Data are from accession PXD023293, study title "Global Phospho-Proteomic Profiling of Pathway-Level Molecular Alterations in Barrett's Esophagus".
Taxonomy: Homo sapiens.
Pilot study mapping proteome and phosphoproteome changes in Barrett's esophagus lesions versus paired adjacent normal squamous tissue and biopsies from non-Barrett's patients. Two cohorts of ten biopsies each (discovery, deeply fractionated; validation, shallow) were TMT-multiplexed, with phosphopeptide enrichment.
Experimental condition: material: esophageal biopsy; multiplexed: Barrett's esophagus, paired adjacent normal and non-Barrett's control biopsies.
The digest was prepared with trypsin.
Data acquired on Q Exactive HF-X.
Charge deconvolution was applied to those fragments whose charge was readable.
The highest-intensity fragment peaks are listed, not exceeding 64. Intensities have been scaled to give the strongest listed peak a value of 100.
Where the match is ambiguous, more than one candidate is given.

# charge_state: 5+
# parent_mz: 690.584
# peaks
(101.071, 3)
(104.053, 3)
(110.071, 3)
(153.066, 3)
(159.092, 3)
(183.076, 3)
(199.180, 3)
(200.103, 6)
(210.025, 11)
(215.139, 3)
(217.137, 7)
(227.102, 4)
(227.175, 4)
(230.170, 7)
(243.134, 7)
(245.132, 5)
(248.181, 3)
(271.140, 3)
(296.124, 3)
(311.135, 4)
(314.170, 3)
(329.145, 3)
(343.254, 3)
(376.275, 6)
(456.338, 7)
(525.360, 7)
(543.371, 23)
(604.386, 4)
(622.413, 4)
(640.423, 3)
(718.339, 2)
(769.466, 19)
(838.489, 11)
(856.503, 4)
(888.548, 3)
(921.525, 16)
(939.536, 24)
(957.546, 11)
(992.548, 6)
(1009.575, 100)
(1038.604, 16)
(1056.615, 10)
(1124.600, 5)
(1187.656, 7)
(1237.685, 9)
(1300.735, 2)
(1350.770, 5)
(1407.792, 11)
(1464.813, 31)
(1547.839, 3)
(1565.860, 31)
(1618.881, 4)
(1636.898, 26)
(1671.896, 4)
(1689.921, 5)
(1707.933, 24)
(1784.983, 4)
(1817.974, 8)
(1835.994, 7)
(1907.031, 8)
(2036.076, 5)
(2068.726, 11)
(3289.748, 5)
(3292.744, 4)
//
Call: [+229.1629]-LISPESTVMLLEAQAATGGIIDPHRNEK[+229.1629], firm
Explained intensity: 87% | Backbone bonds with an ion: 23 of 27 | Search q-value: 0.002 | Source protein: Desmoplakin (DSP, P15924) | Residues: 2039-2066 | Species: Homo sapiens | Neutral mass: 3447.884 Da | Order taken from the database: P23-E27
Ion assignments: y1 +K[+229.1629] (376.28) | y6 (1009.58) | y7 +D (1124.60) | y8 +I (1237.69) | y9 +I (1350.77) | y10 +G (1407.79) | y11 +G (1464.81) | y12 +T (1565.86) | y13 +A (1636.90) | y14 +A (1707.93) | y15 +Q (1835.99) | y16 +A (1907.03) | y17 +E (2036.08) | b1 +[+229.1629]-L (343.25) | b2 +I (456.34) | b3 +S (543.37) | b4 +P (640.42) | b5 +E (769.47) | b6 +S (856.50) | b7 +T (957.55) | b8 +V (1056.62) | b9 +M (1187.66) | b10 +L (1300.74) | y6-NH3 (992.55) | y12-H2O (1547.84) | y13-H2O (1618.88) | y14-H2O (1689.92) | y15-H2O (1817.97) | b3-H2O (525.36) | b4-H2O (622.41) | b6-H2O (838.49) | b7-H2O (939.54) | b8-H2O (1038.60) | internal LL-CO (199.18) | internal AQ (200.10) | internal LE-CO (215.14) | internal ML-CO (217.14) | internal PE (227.10) | internal LL (227.18) | internal LE (243.13) | internal ML (245.13) | internal AQA (271.14) | internal EAQ-H2O (311.14) | internal LEA (314.17) | internal EAQ (329.15) | Imm-Q (101.07) | Imm-M (104.05) | Imm-H (110.07) | tag ion (230.17)